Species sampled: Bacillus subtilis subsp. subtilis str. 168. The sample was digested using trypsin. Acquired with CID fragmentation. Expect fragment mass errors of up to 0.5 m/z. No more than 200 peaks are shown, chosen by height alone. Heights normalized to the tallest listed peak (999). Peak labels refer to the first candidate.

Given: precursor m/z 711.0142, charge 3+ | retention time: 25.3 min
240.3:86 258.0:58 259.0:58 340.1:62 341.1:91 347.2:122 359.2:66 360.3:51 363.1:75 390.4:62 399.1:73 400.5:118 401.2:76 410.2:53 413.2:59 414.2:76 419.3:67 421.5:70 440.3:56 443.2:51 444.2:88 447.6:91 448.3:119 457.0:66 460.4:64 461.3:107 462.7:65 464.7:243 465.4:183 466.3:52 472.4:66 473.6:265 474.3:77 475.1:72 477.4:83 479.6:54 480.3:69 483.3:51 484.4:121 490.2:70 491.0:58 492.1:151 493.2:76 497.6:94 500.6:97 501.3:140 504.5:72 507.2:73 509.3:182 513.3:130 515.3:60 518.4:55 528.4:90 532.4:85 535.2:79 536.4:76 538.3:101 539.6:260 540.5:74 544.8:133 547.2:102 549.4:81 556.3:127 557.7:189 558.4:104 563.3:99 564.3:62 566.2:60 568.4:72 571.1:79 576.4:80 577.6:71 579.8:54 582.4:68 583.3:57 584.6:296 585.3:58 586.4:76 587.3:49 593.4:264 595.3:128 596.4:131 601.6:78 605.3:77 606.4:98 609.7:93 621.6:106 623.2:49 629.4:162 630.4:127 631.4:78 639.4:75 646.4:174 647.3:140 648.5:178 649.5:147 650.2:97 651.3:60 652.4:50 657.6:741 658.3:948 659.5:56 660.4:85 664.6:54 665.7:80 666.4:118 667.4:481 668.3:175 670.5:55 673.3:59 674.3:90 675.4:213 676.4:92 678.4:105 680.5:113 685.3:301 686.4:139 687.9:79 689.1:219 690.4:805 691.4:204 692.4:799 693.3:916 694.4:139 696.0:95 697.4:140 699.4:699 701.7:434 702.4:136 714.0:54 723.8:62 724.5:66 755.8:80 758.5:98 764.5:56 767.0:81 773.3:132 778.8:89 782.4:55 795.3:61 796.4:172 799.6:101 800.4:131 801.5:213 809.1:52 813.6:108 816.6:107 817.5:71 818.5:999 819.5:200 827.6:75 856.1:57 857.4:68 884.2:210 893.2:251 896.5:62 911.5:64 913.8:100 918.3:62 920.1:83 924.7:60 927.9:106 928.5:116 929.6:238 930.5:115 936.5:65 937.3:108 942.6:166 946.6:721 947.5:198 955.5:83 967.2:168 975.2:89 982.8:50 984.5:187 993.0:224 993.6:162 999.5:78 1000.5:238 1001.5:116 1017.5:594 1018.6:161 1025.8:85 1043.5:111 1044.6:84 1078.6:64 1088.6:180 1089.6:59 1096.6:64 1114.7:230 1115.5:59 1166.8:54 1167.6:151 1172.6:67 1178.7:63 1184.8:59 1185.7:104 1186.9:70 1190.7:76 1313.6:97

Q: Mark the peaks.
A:
347.2,y3+
359.2,a3+
461.3,y4+
509.3,y9++
515.3,b4+
544.8,y10++
576.4,y5+
593.4,b11++
595.3,y11++
657.6,b12++
685.3,b6+
686.4,b6+ isotope
690.4,y6+
691.4,y6+ isotope
723.8,y13++
801.5,y7-NH3+
818.5,y7+
819.5,y7+ isotope
893.2,b16++
946.6,y8+
947.5,y8+ isotope
1017.5,y9+
1018.6,y9+ isotope
1043.5,b9+
1044.6,b9+ isotope
1088.6,y10+
1089.6,y10+ isotope
1114.7,b10+
1115.5,b10+ isotope
1313.6,b12+

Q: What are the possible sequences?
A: EKEQAVQETAAQQNDNSIK - secure